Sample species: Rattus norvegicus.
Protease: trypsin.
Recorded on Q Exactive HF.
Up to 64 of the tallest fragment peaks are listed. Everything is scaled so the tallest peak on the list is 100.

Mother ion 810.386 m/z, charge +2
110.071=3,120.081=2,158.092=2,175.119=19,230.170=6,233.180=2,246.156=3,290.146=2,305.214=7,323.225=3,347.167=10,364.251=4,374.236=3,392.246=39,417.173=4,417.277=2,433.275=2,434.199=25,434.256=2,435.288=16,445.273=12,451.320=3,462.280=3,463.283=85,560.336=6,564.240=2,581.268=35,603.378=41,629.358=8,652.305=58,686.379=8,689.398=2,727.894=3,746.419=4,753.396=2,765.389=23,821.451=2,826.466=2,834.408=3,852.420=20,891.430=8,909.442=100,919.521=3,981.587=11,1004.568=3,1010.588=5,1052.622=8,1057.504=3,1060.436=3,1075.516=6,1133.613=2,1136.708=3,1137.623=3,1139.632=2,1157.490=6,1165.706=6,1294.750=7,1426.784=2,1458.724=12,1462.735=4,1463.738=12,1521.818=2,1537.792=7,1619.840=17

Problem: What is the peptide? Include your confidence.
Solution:
- [TMTpro]-SAPC[Trioxidation]GSLAFSGDR, fairly high, 90%

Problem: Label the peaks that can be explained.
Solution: y9 909.442, b2 463.283, y6 652.305, b1 392.246, y5 581.268, y4 434.199, y7 765.389, y8 852.420, y1 175.119, a2 435.288, b2-18 445.273, y3 347.167, y9-18 891.430, tag ion 305.214, b3 560.336, y11 1157.490, a1 364.251, y4-17 417.173, y8-18 834.408, y10 1060.436, y5-17 564.240, immonium F 120.081, y2 290.146, y1-17 158.092

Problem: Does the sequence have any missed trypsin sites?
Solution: No missed sites.

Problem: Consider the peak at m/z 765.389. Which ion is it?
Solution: m/z 765.389 corresponds to y7, i.e. the last 7 residues (LAFSGDR), charge 1+.